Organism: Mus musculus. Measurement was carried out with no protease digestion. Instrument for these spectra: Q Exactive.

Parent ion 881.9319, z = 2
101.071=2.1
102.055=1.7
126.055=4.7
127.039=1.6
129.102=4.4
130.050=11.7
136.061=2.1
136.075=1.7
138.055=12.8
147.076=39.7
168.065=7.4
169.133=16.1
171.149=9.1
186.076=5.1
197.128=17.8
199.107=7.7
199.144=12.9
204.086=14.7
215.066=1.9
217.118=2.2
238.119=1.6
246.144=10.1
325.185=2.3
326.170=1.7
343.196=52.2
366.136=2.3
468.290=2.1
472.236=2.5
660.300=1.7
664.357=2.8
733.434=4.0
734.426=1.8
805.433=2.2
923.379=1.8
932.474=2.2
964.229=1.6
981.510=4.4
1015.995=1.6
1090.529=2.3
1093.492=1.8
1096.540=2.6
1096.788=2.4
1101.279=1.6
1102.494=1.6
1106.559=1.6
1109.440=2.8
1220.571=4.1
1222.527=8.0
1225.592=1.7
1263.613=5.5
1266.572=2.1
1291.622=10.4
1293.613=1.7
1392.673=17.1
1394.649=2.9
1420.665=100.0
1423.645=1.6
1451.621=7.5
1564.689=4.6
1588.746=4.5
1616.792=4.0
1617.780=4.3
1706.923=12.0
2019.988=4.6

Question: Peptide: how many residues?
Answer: 16 residues.

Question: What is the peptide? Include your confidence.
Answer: VVLGEYDRSSNAEPVQ [0.99]

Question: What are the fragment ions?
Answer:
m/z 147.076: y1+
m/z 246.144: y2+
m/z 343.196: y3+
m/z 472.236: y4+
m/z 1102.494: y10+
m/z 1451.621: y13+
m/z 199.144: b2+
m/z 932.474: b8+
m/z 1106.559: b10+
m/z 1220.571: b11+
m/z 1291.622: b12+
m/z 1420.665: b13+
m/z 1616.792: b15+
m/z 130.050: y1-NH3+
m/z 325.185: y3-H2O+
m/z 326.170: y3-NH3+
m/z 171.149: a2+
m/z 1392.673: a13+
m/z 169.133: int. PV-CO
m/z 197.128: int. PV
m/z 101.071: Imm-Q
m/z 102.055: Imm-E
m/z 136.075: Imm-Y

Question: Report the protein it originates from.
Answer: Chymopasin (Ctrl, Q9ER05), residues 85 to 100.

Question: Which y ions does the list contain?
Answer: y1, y2, y3, y4, y10 and y13.

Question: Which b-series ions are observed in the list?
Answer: b2, b8, b10, b11, b12, b13 and b15.

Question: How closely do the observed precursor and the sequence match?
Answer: Referenced to the computed m/z of 881.9339, the error is -2.3 ppm.